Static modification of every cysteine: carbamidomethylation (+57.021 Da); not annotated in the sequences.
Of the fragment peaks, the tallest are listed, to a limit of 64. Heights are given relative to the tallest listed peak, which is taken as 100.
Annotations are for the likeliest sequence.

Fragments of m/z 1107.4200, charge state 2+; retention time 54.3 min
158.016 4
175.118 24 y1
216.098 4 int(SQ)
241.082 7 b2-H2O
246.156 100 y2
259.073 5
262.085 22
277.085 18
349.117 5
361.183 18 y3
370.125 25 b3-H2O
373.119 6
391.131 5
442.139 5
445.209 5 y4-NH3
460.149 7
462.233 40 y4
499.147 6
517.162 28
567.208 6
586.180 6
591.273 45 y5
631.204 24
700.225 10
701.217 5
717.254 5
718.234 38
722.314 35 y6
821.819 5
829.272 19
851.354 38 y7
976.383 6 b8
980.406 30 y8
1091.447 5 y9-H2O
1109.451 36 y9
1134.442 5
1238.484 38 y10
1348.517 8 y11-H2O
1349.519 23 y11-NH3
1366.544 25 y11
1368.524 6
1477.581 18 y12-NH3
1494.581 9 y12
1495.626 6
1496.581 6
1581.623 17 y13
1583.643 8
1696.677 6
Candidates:
- Q(deam)EEMNSQQEEEEMETDAR, medium
- QEEMN(deam)SQQEEEEMETDAR, very low
Source protein: Splicing factor 3B subunit 2 (SF3B2, Q13435)

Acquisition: Sample from Homo sapiens. Conditions of this sample: material: erythroid cells differentiated from umbilical cord blood; fraction: SCX fraction 1; method: label-free, Q Exactive. Digestion enzyme: trypsin. The spectra were recorded with HCD fragmentation.